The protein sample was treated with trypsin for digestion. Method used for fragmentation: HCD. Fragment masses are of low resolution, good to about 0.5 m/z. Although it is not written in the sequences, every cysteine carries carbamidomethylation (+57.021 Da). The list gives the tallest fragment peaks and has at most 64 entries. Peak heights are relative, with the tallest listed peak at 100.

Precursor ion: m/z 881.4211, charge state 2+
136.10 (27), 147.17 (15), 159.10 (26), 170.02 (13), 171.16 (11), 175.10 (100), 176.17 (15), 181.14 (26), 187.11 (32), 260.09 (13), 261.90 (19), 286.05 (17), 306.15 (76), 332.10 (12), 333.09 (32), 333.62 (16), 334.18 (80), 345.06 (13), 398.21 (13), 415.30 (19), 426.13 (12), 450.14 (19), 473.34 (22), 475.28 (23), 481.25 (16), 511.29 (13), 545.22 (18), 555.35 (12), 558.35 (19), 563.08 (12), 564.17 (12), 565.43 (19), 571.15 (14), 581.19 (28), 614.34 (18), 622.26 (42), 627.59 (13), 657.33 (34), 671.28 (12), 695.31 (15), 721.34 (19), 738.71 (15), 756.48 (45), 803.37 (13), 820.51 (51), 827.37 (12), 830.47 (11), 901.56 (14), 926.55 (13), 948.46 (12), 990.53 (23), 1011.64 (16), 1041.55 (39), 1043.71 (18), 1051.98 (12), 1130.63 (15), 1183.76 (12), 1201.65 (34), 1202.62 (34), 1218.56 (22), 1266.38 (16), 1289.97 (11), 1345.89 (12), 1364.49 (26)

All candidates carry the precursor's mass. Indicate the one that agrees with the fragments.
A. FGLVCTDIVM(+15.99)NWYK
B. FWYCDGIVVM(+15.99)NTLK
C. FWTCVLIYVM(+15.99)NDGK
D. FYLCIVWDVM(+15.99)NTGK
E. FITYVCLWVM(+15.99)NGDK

Selected: B, FWYCDGIVVM(+15.99)NTLK.

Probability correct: 99%
Fragment matches: Imm-Y 136.10, y1 147.17, Imm-W 159.10, y2 260.09, a2 306.15, b2 334.18, y4 475.28, y5 622.26, b4 657.33, y6 721.34, y7-NH3 803.37, y7 820.51, y9 990.53, b8 1041.55